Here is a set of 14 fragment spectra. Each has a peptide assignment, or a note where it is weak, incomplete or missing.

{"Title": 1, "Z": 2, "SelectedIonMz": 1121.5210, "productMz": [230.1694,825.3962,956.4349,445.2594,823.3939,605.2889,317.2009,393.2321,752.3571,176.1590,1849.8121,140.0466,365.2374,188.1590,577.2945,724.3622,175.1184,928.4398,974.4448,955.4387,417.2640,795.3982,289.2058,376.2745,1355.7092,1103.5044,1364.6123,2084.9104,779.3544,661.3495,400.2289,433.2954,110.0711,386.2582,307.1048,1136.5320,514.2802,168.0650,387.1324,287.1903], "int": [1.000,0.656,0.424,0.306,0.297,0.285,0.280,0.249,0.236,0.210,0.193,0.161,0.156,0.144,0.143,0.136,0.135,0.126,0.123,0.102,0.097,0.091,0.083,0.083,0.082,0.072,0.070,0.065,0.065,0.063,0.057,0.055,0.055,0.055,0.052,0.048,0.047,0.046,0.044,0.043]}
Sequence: (+229.16)-YPC(+57.02)EVNNGGC(+57.02)MGLC(+57.02)LLR
Conf.: 0.85
Calculated monoisotopic mass: 2241.0366 Da | Share of listed intensity explained: 29% | Cleavages seen: 5 of 16
Assignments: 230.1694 tag ion, 393.2321 b1, 1849.8121 y16, 365.2374 a1, 175.1184 y1, 1364.6123 y12, 779.3544 b4, 1136.5320 y10

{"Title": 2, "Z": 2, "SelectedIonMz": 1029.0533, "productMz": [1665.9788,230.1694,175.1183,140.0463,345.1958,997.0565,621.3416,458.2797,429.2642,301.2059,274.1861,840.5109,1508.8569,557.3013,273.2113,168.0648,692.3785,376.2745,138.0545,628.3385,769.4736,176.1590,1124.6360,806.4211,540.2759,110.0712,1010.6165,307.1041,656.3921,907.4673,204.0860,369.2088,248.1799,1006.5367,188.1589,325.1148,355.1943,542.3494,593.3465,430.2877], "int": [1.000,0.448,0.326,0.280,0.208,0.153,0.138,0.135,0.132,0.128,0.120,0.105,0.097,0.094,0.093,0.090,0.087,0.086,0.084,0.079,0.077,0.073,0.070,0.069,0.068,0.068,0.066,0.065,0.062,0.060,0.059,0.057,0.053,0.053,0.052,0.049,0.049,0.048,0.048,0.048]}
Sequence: (+229.16)-DTVEEHRELGGDIK(+229.16) selected as M+1
Conf.: 0.55
Competing matches: (+229.16)-WFLRAHNGSQNSRVR (0.15)
Assignments, assuming the first: 230.1694 tag ion, 345.1958 b1, 376.2745 y1, 540.2759 b7-17(2+), 110.0712 Imm-H

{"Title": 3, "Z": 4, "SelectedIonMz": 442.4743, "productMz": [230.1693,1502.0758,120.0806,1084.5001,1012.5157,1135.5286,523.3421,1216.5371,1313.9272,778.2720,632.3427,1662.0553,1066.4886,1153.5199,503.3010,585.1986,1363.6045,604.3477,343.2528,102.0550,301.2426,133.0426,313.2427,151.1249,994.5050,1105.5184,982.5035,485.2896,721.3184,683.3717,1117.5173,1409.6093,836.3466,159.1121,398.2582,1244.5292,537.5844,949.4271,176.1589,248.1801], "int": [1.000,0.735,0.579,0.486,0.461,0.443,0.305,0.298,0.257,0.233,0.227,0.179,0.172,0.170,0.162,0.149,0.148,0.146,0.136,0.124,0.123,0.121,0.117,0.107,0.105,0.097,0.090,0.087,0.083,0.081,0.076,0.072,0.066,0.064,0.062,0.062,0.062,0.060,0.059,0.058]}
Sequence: (+229.16)-VSSESVIDC(+57.02)FK(+229.16) with a calcium ion in place of two protons (+37.947 Da) (unlocalised)
Conf.: 0.90
Assignments: 230.1693 tag ion, 120.0806 Imm-F, 1084.5001 b8, 1135.5286 y7, 523.3421 y2, 1216.5371 a9, 632.3427 b4, 1066.4886 b8-18, 503.3010 b3, 604.3477 a4, 102.0550 Imm-E, 301.2426 a1, 133.0426 Imm-C(cam), 485.2896 b3-18, 683.3717 y3, 1117.5173 y7-18, 836.3466 y4, 398.2582 b2-18, 1244.5292 b9, 949.4271 y5

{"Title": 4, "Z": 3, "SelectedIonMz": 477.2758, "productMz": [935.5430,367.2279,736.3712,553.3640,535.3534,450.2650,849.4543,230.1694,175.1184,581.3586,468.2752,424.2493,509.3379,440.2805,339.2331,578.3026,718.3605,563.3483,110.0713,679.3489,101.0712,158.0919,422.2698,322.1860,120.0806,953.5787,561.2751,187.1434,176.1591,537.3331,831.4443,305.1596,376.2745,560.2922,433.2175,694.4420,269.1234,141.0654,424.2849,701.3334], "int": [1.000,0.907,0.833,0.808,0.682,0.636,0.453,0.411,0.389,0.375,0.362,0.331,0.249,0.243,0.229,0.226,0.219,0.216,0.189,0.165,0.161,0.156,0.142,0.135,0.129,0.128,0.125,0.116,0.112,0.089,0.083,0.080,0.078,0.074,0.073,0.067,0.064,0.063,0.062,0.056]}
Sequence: (+229.16)-HTILGTQQFR
Conf.: 0.99
Calculated monoisotopic mass: 1428.8040 Da | Share of listed intensity explained: 71% | Cleavages seen: 8 of 9
Assignments: 367.2279 b1, 736.3712 y6, 553.3640 a3, 450.2650 b2-18, 849.4543 y7, 230.1694 tag ion, 175.1184 y1, 581.3586 b3, 468.2752 b2, 440.2805 a2, 339.2331 a1, 578.3026 y4, 718.3605 y6-18, 563.3483 b3-18, 110.0713 Imm-H, 679.3489 y5, 101.0712 Imm-Q, 158.0919 y1-17, 322.1860 y2, 120.0806 Imm-F, 561.2751 y4-17, 831.4443 y7-18, 305.1596 y2-17, 560.2922 y4-18, 433.2175 y3-17, 694.4420 b4

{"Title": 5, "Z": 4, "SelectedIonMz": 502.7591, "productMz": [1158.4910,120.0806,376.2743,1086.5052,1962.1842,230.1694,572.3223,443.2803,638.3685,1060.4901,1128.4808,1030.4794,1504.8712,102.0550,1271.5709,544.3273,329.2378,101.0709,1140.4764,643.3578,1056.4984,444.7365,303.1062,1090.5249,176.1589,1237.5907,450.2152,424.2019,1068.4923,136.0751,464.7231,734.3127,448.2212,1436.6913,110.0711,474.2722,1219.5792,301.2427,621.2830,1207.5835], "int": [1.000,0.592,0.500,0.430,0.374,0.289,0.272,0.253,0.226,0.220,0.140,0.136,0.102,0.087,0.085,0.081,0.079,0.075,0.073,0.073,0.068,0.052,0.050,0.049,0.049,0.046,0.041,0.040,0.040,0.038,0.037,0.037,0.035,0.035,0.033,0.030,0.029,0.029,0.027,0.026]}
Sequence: (+229.16)-VNEAQFSDLVFDK(+229.16) plus a calcium ion in place of two protons (+37.947 Da), site not determined
Conf.: 0.90
Assignments: 1158.4910 b8, 120.0806 Imm-F, 376.2743 y1, 230.1694 tag ion, 572.3223 b3, 443.2803 b2, 638.3685 y3, 102.0550 Imm-E, 1271.5709 b9, 544.3273 a3, 329.2378 b1, 101.0709 Imm-Q, 1140.4764 b8-18, 643.3578 b4, 1090.5249 y7, 1237.5907 y8, 1436.6913 y10, 474.2722 y2-17, 1219.5792 y8-18, 301.2427 a1

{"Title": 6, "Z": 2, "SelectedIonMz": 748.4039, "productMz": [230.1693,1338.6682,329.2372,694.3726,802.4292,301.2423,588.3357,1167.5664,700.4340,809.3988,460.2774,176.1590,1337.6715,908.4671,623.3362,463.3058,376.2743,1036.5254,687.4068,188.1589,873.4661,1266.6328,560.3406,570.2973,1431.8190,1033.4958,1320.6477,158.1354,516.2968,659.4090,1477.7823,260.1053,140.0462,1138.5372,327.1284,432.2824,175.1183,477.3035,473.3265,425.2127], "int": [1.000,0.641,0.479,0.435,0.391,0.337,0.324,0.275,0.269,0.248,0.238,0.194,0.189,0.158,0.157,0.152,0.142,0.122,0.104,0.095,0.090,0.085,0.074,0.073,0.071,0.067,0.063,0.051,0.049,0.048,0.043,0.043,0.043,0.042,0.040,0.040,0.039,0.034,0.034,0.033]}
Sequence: (+229.16)-VMQVDAC(+57.02)SK(+229.16)
Conf.: 0.99
Calculated monoisotopic mass: 1494.7940 Da | Share of listed intensity explained: 70% | Cleavages seen: 8 of 8
Assignments: 230.1693 tag ion, 329.2372 b1, 694.3726 y4, 802.4292 b5, 301.2423 a1, 588.3357 b3, 1167.5664 y8, 809.3988 y5, 460.2774 b2, 908.4671 y6, 623.3362 y3, 463.3058 y2, 376.2743 y1, 1036.5254 y7, 687.4068 b4, 873.4661 b6, 560.3406 a3, 1033.4958 b7, 659.4090 a4, 260.1053 internal-MQ, 432.2824 a2

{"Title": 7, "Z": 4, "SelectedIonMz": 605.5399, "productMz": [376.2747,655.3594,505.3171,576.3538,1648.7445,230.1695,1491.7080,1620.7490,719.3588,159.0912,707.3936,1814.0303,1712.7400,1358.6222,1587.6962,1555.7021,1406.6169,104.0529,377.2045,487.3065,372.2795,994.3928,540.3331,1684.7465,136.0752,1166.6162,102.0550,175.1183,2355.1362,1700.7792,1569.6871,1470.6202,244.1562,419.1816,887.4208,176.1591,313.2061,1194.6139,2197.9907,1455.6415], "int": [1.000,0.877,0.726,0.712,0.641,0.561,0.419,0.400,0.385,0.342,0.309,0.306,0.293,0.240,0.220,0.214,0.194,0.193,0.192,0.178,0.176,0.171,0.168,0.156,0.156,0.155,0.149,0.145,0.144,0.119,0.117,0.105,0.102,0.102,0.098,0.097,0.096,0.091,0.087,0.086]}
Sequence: (+229.16)-M(+15.99)INDINDAWGGLEMAEK(+229.16) plus a calcium ion in place of two protons (+37.947 Da), site not determined
Conf.: 0.90
Assignments: 376.2747 y1, 655.3594 b4-64, 505.3171 y2, 576.3538 y3, 1648.7445 b13-64, 230.1695 tag ion, 719.3588 b4, 159.0912 Imm-W, 707.3936 y4, 1712.7400 b13, 1587.6962 y12, 1406.6169 b11-64, 104.0529 Imm-M, 377.2045 b1, 487.3065 y2-18, 540.3331 b3-64, 1684.7465 a13, 102.0550 Imm-E, 1700.7792 y13, 1569.6871 y12-18, 1470.6202 b11, 244.1562 y2-18(2+), 1455.6415 y11-18

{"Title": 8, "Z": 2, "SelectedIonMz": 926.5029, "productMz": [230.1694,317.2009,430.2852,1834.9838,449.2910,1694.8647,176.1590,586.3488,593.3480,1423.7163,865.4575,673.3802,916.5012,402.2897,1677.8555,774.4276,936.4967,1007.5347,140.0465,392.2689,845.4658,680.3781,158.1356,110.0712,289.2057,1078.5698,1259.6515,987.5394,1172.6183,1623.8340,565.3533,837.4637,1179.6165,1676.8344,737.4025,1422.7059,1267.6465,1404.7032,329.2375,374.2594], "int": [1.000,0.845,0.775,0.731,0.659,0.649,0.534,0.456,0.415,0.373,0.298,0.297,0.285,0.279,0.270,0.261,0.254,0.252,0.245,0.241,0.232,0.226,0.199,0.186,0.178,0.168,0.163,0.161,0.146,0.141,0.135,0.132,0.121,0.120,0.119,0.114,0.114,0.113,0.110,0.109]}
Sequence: no reliable match

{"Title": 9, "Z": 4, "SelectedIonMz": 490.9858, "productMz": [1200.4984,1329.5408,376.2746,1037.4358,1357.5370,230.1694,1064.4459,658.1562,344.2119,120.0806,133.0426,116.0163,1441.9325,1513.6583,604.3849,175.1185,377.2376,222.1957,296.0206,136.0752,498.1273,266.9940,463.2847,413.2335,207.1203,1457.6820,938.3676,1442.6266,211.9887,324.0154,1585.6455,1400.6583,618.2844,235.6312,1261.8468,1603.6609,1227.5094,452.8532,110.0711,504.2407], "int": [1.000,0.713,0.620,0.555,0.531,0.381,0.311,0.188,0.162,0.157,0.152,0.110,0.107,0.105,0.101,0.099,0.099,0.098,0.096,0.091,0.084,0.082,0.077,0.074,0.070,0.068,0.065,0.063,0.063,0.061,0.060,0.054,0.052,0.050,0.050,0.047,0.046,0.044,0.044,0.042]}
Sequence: (+229.16)-NC(+57.02)GGFYVYELDK(+229.16) + a calcium ion in place of two protons (+37.947 Da) (site open)
Conf.: 0.90
Assignments: 1329.5408 a9, 376.2746 y1, 1357.5370 b9, 230.1694 tag ion, 344.2119 b1, 120.0806 Imm-F, 133.0426 Imm-C(cam), 604.3849 y3, 136.0752 Imm-Y, 1457.6820 y10, 1585.6455 b11, 1400.6583 y9, 618.2844 b4, 504.2407 b2

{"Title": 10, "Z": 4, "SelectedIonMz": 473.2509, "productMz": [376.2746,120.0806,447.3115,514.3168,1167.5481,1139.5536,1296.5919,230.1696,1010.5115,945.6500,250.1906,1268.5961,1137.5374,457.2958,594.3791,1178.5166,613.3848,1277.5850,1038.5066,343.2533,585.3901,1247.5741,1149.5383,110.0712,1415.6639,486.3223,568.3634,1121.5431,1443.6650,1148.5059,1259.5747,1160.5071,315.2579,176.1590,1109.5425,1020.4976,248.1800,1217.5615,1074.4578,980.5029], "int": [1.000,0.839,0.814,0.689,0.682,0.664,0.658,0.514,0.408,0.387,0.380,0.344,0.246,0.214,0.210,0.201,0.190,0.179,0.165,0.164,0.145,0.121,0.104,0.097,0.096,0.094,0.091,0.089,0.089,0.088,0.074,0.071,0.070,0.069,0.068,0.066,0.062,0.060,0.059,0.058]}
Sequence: (+229.16)-INGVVSNSEEFAK(+229.16) and a potassium ion in place of a proton (+37.956 Da), position not fixed by the fragments
Conf.: 0.90
Assignments: 376.2746 y1, 120.0806 Imm-F, 447.3115 y2, 514.3168 b3, 1167.5481 b9, 1296.5919 b10, 230.1696 tag ion, 1268.5961 a10, 457.2958 b2, 594.3791 y3, 1178.5166 y8, 613.3848 b4, 1277.5850 y9, 343.2533 b1, 585.3901 a4, 1149.5383 b9-18, 1415.6639 y11-18, 486.3223 a3, 1443.6650 b11, 1259.5747 y9-18, 1160.5071 y8-18, 315.2579 a1, 1074.4578 y7-17

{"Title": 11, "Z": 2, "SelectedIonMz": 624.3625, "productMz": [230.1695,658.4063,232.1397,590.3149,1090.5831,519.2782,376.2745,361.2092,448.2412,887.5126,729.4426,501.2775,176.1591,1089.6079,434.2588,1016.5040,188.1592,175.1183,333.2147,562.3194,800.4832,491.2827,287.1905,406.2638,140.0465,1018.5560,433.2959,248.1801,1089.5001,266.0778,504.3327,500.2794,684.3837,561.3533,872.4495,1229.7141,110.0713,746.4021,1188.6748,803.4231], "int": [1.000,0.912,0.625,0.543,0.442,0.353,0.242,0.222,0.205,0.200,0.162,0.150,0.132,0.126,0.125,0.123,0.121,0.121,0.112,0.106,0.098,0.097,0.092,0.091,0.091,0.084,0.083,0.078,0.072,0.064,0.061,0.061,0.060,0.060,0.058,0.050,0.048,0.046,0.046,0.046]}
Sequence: (+229.16)-MSAAPGQK(+229.16)
Conf.: 0.99
Calculated monoisotopic mass: 1246.7109 Da | Share of listed intensity explained: 60% | Cleavages seen: 7 of 7
Assignments: 230.1695 tag ion, 658.4063 y4, 590.3149 b4, 519.2782 b3, 376.2745 y1, 361.2092 b1, 448.2412 b2, 887.5126 y7, 729.4426 y5, 333.2147 a1, 562.3194 a4, 800.4832 y6, 491.2827 a3, 504.3327 y2, 561.3533 y3, 872.4495 b7

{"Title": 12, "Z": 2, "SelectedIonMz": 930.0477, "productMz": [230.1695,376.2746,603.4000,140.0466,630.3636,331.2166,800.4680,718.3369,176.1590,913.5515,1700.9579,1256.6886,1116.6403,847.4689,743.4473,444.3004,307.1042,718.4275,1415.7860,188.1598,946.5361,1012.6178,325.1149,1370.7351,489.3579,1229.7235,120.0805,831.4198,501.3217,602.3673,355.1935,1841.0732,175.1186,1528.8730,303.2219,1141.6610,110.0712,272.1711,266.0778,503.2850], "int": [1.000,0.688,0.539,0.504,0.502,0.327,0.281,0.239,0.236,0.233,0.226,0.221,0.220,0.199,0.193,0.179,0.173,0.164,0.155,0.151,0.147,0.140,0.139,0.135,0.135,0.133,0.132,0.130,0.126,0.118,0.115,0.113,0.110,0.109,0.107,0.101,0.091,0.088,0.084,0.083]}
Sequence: (+229.16)-TLGELGLVQ(+0.98)DNIK(+229.16)
Conf.: 0.99
Calculated monoisotopic mass: 1858.0817 Da | Share of listed intensity explained: 70% | Cleavages seen: 12 of 12
Assignments: 230.1695 tag ion, 376.2746 y1, 603.4000 y3, 630.3636 b4, 331.2166 b1, 800.4680 b6, 913.5515 b7, 1256.6886 b10, 1116.6403 y8, 847.4689 y5, 743.4473 b5, 444.3004 b2, 718.4275 y4, 1415.7860 y11, 946.5361 y6, 1012.6178 b8, 1370.7351 b11, 489.3579 y2, 1229.7235 y9, 501.3217 b3, 602.3673 a4, 1528.8730 y12, 303.2219 a1, 1141.6610 b9

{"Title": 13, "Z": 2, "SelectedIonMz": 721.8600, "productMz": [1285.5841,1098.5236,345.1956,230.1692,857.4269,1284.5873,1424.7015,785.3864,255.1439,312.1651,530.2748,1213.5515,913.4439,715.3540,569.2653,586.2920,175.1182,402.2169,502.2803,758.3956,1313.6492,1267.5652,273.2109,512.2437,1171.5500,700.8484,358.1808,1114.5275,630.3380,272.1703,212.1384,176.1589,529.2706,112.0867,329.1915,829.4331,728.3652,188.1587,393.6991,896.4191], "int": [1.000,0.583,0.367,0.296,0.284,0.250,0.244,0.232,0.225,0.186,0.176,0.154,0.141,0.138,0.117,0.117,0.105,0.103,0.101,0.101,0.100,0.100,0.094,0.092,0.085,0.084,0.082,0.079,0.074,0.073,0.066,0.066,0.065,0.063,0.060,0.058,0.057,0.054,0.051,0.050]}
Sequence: (+229.16)-DGQQGAAGP(+15.99)SGPR
Conf.: 0.75
Assignments: 1098.5236 y12, 345.1956 b1, 230.1692 tag ion, 857.4269 b7, 785.3864 y9, 255.1439 y2-17, 312.1651 y3-17, 530.2748 b3, 913.4439 y10, 715.3540 b5, 569.2653 y6-17, 586.2920 y6, 175.1182 y1, 402.2169 b2, 502.2803 a3, 512.2437 y5-17, 1171.5500 b11, 1114.5275 b10, 272.1703 y2, 529.2706 y5, 112.0867 Imm-R-17, 329.1915 y3, 829.4331 a7, 728.3652 y8, 896.4191 y10-17

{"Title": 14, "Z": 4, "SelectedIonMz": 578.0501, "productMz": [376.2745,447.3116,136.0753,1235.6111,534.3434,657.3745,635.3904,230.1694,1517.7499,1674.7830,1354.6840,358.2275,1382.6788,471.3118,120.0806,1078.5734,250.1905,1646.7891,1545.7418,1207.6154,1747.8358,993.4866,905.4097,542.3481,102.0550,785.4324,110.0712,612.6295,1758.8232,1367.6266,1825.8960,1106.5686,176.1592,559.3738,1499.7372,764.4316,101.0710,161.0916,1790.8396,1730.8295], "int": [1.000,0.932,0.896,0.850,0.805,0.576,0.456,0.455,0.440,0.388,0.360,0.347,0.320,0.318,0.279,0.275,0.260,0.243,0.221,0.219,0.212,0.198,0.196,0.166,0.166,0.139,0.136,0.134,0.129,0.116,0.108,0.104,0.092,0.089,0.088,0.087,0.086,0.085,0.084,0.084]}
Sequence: unassigned

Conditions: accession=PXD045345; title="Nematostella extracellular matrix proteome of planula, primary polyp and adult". The material is from Nematostella vectensis. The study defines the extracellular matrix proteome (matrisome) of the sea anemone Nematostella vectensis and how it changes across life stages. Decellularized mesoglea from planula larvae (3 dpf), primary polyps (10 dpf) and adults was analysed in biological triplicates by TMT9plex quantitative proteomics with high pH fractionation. The enzyme used for digestion was trypsin. The mass spectrometer was Q Exactive.